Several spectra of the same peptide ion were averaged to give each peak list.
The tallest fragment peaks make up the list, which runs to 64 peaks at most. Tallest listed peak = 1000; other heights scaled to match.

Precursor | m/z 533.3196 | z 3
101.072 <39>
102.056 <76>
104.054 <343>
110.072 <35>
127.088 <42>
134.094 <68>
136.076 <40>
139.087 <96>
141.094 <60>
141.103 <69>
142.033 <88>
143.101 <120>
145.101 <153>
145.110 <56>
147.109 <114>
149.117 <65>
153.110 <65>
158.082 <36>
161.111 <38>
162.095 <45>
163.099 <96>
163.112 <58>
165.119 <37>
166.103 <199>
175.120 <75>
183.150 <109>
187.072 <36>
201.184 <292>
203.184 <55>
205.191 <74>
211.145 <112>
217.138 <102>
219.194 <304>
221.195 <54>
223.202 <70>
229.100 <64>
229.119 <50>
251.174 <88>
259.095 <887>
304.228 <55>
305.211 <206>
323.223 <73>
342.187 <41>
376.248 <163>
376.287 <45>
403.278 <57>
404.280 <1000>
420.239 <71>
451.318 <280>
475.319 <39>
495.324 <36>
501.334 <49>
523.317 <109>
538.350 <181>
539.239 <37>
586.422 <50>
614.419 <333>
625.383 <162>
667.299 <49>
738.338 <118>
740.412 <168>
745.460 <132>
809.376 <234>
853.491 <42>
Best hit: (+304.21)-VPIMIDSSK(+304.21)
Conf.: 0.99
Runners-up: -
Mods: an iTRAQ 8-plex tag on the N-terminus and an iTRAQ 8-plex tag on K9; Molecular formula: C57[13C]14H124N16[15N]2O20S; Bond coverage: 8 of 8
What each peak is:
ion	m/z
immonium M	104.054
tag ion	305.211
int. PIM	342.187
a1	376.287
b1	404.280
y1	451.318
b2	501.334
y2	538.350
a3	586.422
b3	614.419
y3	625.383
y4	740.412
b4	745.460
y5	853.491

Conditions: Sample species: Escherichia coli. The technique used to fragment the peptides was HCD.